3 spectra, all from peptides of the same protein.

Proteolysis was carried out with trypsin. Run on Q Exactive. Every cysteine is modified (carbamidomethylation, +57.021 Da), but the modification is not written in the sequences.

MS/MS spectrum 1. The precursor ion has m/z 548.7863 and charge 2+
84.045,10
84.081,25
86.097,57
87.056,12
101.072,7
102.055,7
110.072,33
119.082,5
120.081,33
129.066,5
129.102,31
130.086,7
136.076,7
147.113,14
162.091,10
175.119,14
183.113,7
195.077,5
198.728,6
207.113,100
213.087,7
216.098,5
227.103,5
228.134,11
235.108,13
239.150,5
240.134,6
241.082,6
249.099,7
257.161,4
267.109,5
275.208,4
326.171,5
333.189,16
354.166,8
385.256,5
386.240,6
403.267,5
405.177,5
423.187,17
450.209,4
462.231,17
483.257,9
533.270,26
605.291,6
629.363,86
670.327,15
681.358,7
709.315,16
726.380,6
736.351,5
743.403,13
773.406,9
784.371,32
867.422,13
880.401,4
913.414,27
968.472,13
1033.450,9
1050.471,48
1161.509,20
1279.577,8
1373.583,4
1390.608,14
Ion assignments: 84.045 -> a1; 84.081 -> imm K-NH3; 86.097 -> imm L/I; 87.056 -> imm N; 101.072 -> imm Q; 102.055 -> imm E; 129.102 -> y1-H2O; 130.086 -> y1-NH3; 147.113 -> y1; 213.087 -> a2; 241.082 -> b2; 275.208 -> y2; 326.171 -> a3; 354.166 -> b3; 385.256 -> y3-H2O; 386.240 -> y3-NH3; 403.267 -> y3; 483.257 -> int(PEQK); 629.363 -> y5; 726.380 -> y6-NH3; 743.403 -> y6
Peptide call: (pyro)-QELNPEQKK
Assignment confidence: confident, 99%
Not ruled out: n/a

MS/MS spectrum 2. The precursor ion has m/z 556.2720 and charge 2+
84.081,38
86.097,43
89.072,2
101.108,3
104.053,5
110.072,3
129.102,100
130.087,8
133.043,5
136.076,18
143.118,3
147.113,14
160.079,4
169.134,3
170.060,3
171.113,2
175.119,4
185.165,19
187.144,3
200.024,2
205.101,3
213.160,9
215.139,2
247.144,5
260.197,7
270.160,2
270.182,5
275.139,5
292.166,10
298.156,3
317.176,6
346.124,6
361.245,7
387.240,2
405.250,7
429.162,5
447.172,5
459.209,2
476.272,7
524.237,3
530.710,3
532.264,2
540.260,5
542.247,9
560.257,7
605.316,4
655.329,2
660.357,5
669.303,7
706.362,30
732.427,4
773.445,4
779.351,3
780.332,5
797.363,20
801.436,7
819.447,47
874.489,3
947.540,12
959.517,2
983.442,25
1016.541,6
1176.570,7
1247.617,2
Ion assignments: 84.081 -> imm K-NH3; 101.108 -> a1; 104.053 -> imm M; 136.076 -> imm Y; 175.119 -> y1; 298.156 -> b2-NH3; 540.260 -> y4; 669.303 -> y5; 779.351 -> y6-H2O; 780.332 -> y6-NH3; 797.363 -> y6; 983.442 -> y7
Peptide call: KWQEAYMR
Assignment confidence: confident, 99%
Not ruled out: n/a
Likely co-fragmented peptide: YKITEDTIK, 2+, precursor 555.81. Ions: 147.113 -> y1; 260.197 -> y2; 292.166 -> b2; 361.245 -> y3; 405.250 -> b3; 476.272 -> y4; 605.316 -> y5; 706.362 -> y6; 819.447 -> y7; 947.540 -> y8

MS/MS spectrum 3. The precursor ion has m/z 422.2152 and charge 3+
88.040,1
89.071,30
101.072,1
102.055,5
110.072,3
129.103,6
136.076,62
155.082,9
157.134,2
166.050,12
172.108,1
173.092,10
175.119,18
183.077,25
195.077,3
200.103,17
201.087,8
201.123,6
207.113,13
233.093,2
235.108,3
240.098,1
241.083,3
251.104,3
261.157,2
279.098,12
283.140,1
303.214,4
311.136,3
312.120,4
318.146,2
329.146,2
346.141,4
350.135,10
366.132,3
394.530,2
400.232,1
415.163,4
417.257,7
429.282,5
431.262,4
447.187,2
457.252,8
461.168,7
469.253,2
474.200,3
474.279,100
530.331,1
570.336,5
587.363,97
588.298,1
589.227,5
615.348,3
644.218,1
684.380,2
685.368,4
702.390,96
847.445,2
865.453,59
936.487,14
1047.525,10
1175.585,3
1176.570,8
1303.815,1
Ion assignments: 88.040 -> imm D; 101.072 -> imm Q; 102.055 -> imm E; 136.076 -> imm Y; 172.108 -> a2; 173.092 -> int(EA-CO); 175.119 -> y1; 183.077 -> b2-NH3; 200.103 -> b2; 201.087 -> int(EA); 207.113 -> int(AY-CO); 235.108 -> int(AY); 251.104 -> int(YD-CO); 279.098 -> int(YD); 303.214 -> y2; 311.136 -> b3-H2O; 312.120 -> b3-NH3; 329.146 -> b3; 350.135 -> int(AYD); 400.232 -> y3-NH3; 417.257 -> y3; 457.252 -> y4-NH3; 474.279 -> y4; 570.336 -> y5-NH3; 587.363 -> y5; 588.298 -> y10-H2O 2+; 684.380 -> y6-H2O; 685.368 -> y6-NH3; 702.390 -> y6; 847.445 -> y7-H2O; 865.453 -> y7; 936.487 -> y8; 1047.525 -> y9-H2O; 1175.585 -> y10-H2O; 1176.570 -> y10-NH3
Peptide call: AQEAYDIGNKR
Assignment confidence: confident, 99%
Not ruled out: n/a

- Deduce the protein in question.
  Uncharacterized protein (TPHV1_510029, A0A0B7GZA2, Treponema phagedenis).

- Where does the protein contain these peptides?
  AQEAYDIGNKR (42-52), KWQEAYMR (88-95), QELNPEQKK (191-199).

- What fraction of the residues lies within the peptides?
  The sequence coverage is 28 of 229 residues, equal to 12%.